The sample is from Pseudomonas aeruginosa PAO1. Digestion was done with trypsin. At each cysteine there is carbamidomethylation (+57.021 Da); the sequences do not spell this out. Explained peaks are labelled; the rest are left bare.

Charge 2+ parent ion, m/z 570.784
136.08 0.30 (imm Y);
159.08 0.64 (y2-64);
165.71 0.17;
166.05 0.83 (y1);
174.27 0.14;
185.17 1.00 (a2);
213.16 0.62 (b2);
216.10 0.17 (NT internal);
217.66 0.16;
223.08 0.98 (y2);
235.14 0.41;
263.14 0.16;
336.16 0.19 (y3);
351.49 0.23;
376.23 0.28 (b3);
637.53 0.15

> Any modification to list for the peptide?
Yep: oxidation on M10.

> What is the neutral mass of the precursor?
Multiplying (m/z − 1.00728) by 2 gives a neutral mass of 1139.553 Da.

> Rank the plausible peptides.
1. LVYVNTDLGM(+15.99), 0.99

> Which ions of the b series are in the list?
b2 and b3.

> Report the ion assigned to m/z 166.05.
The peak at m/z 166.05 is the ion y1, which here means the last residue (M), charge 1+.